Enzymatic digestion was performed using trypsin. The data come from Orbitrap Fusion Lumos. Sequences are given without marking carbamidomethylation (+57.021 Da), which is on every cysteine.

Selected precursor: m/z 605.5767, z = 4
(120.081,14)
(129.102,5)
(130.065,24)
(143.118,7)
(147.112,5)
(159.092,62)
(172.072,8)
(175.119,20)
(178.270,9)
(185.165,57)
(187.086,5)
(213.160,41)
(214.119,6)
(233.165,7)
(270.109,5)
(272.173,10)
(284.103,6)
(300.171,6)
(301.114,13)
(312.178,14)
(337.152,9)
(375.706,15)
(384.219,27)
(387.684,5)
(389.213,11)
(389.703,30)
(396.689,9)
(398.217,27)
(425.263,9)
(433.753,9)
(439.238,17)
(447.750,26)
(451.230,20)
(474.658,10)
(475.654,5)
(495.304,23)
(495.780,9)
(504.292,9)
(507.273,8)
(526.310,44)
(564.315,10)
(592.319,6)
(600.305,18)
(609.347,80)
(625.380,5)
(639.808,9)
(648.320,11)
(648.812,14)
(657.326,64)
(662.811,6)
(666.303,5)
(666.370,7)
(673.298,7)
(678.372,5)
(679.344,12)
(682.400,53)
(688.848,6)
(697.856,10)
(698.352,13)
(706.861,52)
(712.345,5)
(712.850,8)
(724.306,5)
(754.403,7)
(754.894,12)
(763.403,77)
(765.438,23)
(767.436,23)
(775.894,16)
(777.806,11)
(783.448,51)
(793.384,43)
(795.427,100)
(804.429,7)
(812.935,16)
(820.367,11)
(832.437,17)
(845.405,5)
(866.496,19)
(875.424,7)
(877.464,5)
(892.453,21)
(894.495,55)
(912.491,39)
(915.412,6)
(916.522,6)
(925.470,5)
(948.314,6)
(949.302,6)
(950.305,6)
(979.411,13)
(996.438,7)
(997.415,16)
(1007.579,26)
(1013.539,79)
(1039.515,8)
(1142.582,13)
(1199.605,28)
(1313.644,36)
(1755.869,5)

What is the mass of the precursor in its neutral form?
Taking the proton mass 1.00728 off the m/z and then multiplying by 4 gives 2418.278 Da.

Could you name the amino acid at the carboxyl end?
Arginine [R].

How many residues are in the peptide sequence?
Length: 22 residues.

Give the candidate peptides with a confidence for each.
GRAPLNWVLVNGETETGVTLHR
P(correct): 99%
Other candidates: none in contention

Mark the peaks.
immonium W (159.092), NG internal (172.072), y1 (175.119), VL-CO internal (185.165), VL internal (213.160), VN internal (214.119), NGE internal (301.114), y2 (312.178), b7-H2O 2+ (389.213), b7-NH3 2+ (389.703), b7 2+ (398.217), y3 (425.263), b8-NH3 2+ (439.238), b8 2+ (447.750), b5 (495.304), b9-NH3 2+ (495.780), b9 2+ (504.292), y9 2+ (507.273), y4 (526.310), b6-NH3 (592.319), y11 2+ (600.305), b6 (609.347), y5 (625.380), y12-H2O 2+ (648.320), y12-NH3 2+ (648.812), y12 2+ (657.326), y6 (682.400), y13-H2O 2+ (697.856), y13-NH3 2+ (698.352), y13 2+ (706.861), b14 2+ (754.403), y14-NH3 2+ (754.894), y14 2+ (763.403), y7-H2O (765.438), a7 (767.436), y7 (783.448), b7 (795.427), y15-NH3 2+ (804.429), y15 2+ (812.935), a8 (866.496), b8-NH3 (877.464), b8 (894.495), y8 (912.491), b9 (1007.579), y9 (1013.539), y10 (1142.582), y11 (1199.605), y12 (1313.644)